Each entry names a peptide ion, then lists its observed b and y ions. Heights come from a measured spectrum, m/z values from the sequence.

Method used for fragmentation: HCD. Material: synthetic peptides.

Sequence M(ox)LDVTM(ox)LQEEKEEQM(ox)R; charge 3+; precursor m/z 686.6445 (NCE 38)
[
[175.1190,60] <y(1)>
[261.1267,100] <b(2)>
[322.1544,5] <y(2)>
[376.1537,62] <b(3)>
[450.2129,20] <y(3)>
[579.2555,39] <y(4)>
[611.7720,7] <y(9)++>
[668.3141,33] <y(10)++>
[708.2981,48] <y(5)>
[741.8318,6] <y(11)++>
[792.3557,7] <y(12)++>
[836.3892,36] <b(7)>
[836.3931,36] <y(6)>
[965.4357,31] <y(7)>
[1094.4783,36] <y(8)>
[1222.5330,25] <b(10)>
[1222.5369,25] <y(9)>
[1335.6208,10] <y(10)>
]

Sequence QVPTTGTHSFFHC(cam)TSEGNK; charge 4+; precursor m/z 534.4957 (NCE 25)
[
[147.1128,2] <y(1)>
[228.1343,14] <b(2)>
[398.1687,1] <y(7)++>
[466.6982,2] <y(8)++>
[536.9001,2] <y(14)+++>
[570.5827,2] <y(15)+++>
[604.2653,9] <y(16)+++>
[635.2995,5] <y(6)>
[636.6162,100] <y(17)+++>
[657.2826,2] <y(11)++>
[725.8121,2] <y(12)++>
[795.3301,5] <y(7)>
[804.8466,4] <y(14)++>
[855.3705,11] <y(15)++>
[905.8943,7] <y(16)++>
]

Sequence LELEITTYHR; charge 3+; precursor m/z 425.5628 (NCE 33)
[
[175.1190,27] <y(1)>
[238.1242,3] <y(3)++>
[243.1339,96] <b(2)>
[288.6481,6] <y(4)++>
[312.1779,19] <y(2)>
[339.1719,11] <y(5)++>
[356.2180,7] <b(3)>
[395.7140,14] <y(6)++>
[460.2352,5] <y(7)++>
[475.2412,32] <y(3)>
[485.2606,6] <b(4)>
[516.7773,5] <y(8)++>
[576.2889,50] <y(4)>
[677.3365,100] <y(5)>
[790.4206,53] <y(6)>
[919.4632,27] <y(7)>
]

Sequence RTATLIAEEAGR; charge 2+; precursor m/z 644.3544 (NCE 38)
[
[175.1190,100] <y(1)>
[303.1775,58] <y(3)>
[430.2408,10] <b(4)>
[432.2201,30] <y(4)>
[543.3250,14] <b(5)>
[632.2998,24] <y(6)>
[656.4090,22] <b(6)>
[727.4461,19] <b(7)>
[745.3839,24] <y(7)>
[856.4887,30] <b(8)>
[858.4680,23] <y(8)>
[959.5156,17] <y(9)>
[985.5313,34] <b(9)>
[1030.5527,29] <y(10)>
[1113.5898,29] <b(11)>
[1131.6005,45] <y(11)>
]

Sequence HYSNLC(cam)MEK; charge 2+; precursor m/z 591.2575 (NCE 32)
[
[147.1128,33] <y(1)>
[276.1554,18] <y(2)>
[301.1295,77] <b(2)>
[308.1479,6] <b(5)++>
[388.1616,7] <b(3)>
[388.1632,7] <b(6)++>
[407.1959,15] <y(3)>
[502.2045,10] <b(4)>
[567.2265,22] <y(4)>
[615.2885,27] <b(5)>
[680.3106,10] <y(5)>
[775.3192,25] <b(6)>
[881.3856,100] <y(7)>
[906.3597,15] <b(7)>
[1035.4022,14] <b(8)>
[1044.4489,73] <y(8)>
]

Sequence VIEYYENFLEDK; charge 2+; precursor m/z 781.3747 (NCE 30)
[
[147.1128,37] <y(1)>
[213.1598,100] <b(2)>
[262.1397,16] <y(2)>
[342.2024,45] <b(3)>
[391.1823,12] <y(3)>
[504.2664,16] <y(4)>
[651.3348,17] <y(5)>
[765.3777,43] <y(6)>
[894.4203,47] <y(7)>
[1057.4836,73] <y(8)>
[1220.5470,54] <y(9)>
[1349.5896,70] <y(10)>
]

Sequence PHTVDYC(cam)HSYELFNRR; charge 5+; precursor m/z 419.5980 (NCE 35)
[
[175.1190,43] <y(1)>
[235.1190,100] <b(2)>
[336.1666,16] <b(3)>
[353.2114,18] <y(5)++>
[407.8756,11] <y(9)+++>
[417.7327,5] <y(6)++>
[461.2192,16] <y(10)+++>
[499.2643,12] <y(7)++>
[515.5736,5] <y(11)+++>
[542.7803,56] <y(8)++>
[553.9160,6] <y(12)+++>
[611.3098,33] <y(9)++>
[691.3251,22] <y(10)++>
]

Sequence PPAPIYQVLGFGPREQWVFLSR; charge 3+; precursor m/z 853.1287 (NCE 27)
[
[175.1190,6] <y(1)>
[195.1128,12] <b(2)>
[266.1499,33] <b(3)>
[476.2867,5] <b(5)>
[522.3035,3] <y(4)>
[659.3568,3] <y(10)++>
[687.8675,4] <y(11)++>
[767.4086,2] <b(7)>
[789.9124,12] <y(13)++>
[846.4545,14] <y(14)++>
[866.4771,3] <b(8)>
[895.9886,17] <y(15)++>
[935.5098,2] <y(7)>
[960.0179,24] <y(16)++>
[969.0071,4] <b(17)++>
[1041.5496,34] <y(17)++>
[1092.0754,6] <b(19)++>
[1098.0917,10] <y(18)++>
[1146.6180,100] <y(19)++>
[1182.1366,37] <y(20)++>
[1183.6510,3] <b(11)>
[1192.1335,4] <b(21)++>
[1230.6630,44] <y(21)++>
]

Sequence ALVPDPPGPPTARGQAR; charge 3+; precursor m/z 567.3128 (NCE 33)
[
[175.1190,1] <y(1)>
[185.1284,15] <b(2)>
[284.1969,2] <b(3)>
[428.7410,1] <y(8)++>
[431.2361,1] <y(4)>
[477.2674,1] <y(9)++>
[505.7781,4] <y(10)++>
[554.3045,21] <y(11)++>
[602.8309,100] <y(12)++>
[658.3743,1] <y(6)>
[660.3444,1] <y(13)++>
[708.8707,4] <y(14)++>
[727.8912,1] <b(15)++>
[758.4050,1] <y(15)++>
[1107.6018,1] <y(11)>
]

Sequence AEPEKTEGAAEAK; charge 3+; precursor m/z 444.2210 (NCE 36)
[
[147.1128,59] <y(1)>
[201.0870,100] <b(2)>
[218.1499,89] <y(2)>
[347.1925,20] <y(3)>
[418.2296,38] <y(4)>
[452.7404,26] <y(9)++>
[489.2667,7] <y(5)>
[517.2617,7] <y(10)++>
[546.2882,73] <y(6)>
[565.7880,23] <y(11)++>
[675.3308,31] <y(7)>
[776.3785,80] <y(8)>
[904.4734,48] <y(9)>
[913.4261,17] <b(9)>
[1033.5160,19] <y(10)>
]

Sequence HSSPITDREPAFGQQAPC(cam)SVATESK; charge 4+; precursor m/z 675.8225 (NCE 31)
[
[147.1128,2] <y(1)>
[205.0951,2] <b(4)++>
[225.0982,19] <b(2)>
[234.1448,10] <y(2)>
[261.6372,1] <b(5)++>
[312.1302,8] <b(3)>
[312.1610,1] <b(6)++>
[363.1874,2] <y(3)>
[374.1842,1] <b(10)+++>
[397.8633,1] <b(11)+++>
[409.1830,2] <b(4)>
[441.2053,1] <y(8)++>
[446.8861,3] <b(12)+++>
[447.7250,3] <b(8)++>
[464.2351,9] <y(4)>
[465.8932,9] <b(13)+++>
[489.7317,78] <y(9)++>
[508.5794,4] <b(14)+++>
[512.2463,11] <b(9)++>
[522.2671,4] <b(5)>
[525.2502,7] <y(10)++>
[535.2722,15] <y(5)>
[551.2656,14] <b(15)+++>
[560.7727,3] <b(10)++>
[574.9446,18] <b(16)+++>
[596.2913,77] <b(11)++>
[634.3406,6] <y(6)>
[653.3088,1] <y(12)++>
[669.8255,83] <b(12)++>
[698.3362,43] <b(13)++>
[721.3727,19] <y(7)>
[738.3417,2] <b(7)>
[762.3655,54] <b(14)++>
[826.3948,31] <b(15)++>
[839.3987,2] <y(16)++>
[861.9133,21] <b(16)++>
[881.4033,10] <y(8)>
[978.4561,100] <y(9)>
[1023.4854,2] <b(9)>
[1049.4932,11] <y(10)>
[1177.5518,2] <y(11)>
[1191.5753,1] <b(11)>
[1395.6652,1] <b(13)>
]

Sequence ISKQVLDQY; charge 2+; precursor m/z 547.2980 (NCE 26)
[
[182.0812,100] <y(1)>
[201.1234,46] <b(2)>
[278.6763,1] <b(5)++>
[310.1397,53] <y(2)>
[329.2183,14] <b(3)>
[335.2183,3] <b(6)++>
[392.7318,39] <b(7)++>
[425.1667,48] <y(3)>
[456.7611,47] <b(8)++>
[457.2769,44] <b(4)>
[490.7560,2] <y(8)++>
[556.3453,94] <b(5)>
[637.3192,8] <y(5)>
[669.4294,87] <b(6)>
[765.3777,8] <y(6)>
[784.4564,63] <b(7)>
[893.4727,41] <y(7)>
[912.5149,42] <b(8)>
[980.5048,72] <y(8)>
]

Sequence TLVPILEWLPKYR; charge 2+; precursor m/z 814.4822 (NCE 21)
[
[175.1190,1] <y(1)>
[215.1390,13] <b(2)>
[314.2074,9] <b(3)>
[411.2602,1] <b(4)>
[524.3442,1] <b(5)>
[552.8137,1] <y(8)++>
[563.3300,10] <y(4)>
[637.4283,3] <b(6)>
[657.8821,100] <y(10)++>
[676.4141,3] <y(5)>
[707.4163,17] <y(11)++>
[766.4709,3] <b(7)>
[862.4934,6] <y(6)>
[952.5502,2] <b(8)>
[991.5359,6] <y(7)>
[1065.6343,4] <b(9)>
[1104.6200,5] <y(8)>
[1314.7568,19] <y(10)>
]